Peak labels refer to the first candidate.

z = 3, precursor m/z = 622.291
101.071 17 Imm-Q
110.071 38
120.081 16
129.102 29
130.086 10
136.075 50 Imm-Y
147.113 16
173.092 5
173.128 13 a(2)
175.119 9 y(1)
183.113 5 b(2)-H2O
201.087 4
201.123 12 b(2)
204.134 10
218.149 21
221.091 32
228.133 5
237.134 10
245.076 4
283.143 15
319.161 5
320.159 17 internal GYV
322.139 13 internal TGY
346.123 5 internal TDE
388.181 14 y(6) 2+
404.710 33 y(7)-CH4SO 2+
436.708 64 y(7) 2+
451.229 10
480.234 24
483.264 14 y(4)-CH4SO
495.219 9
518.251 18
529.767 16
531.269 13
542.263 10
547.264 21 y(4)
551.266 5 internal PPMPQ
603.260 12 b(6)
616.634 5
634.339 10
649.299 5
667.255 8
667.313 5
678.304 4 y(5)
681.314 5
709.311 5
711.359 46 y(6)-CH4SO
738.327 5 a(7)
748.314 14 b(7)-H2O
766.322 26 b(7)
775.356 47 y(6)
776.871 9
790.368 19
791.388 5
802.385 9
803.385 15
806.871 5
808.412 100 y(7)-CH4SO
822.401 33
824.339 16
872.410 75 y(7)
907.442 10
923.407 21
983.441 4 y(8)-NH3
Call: VTDETGYVQPPMPQM[Oxidation]R, low, 55% / VTDETGYVQPPM[Oxidation]PQMR, low, 40%
Precursor neutral mass: 1863.851 Da

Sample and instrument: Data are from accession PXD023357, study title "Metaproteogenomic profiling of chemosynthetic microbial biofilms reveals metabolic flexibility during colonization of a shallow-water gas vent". Conditions of this sample: organism: microbial mat metagenome (Epsilon- and Gammaproteobacteria); material: filamentous microbial biofilm; setting: shallow-water marine gas vent, about 3 m depth; extract: total protein, Laemmli buffer and urea, in-gel trypsin digest; method: label-free nanoLC-MS/MS, C18, Q Exactive HF, data-dependent acquisition. Cleaved with trypsin.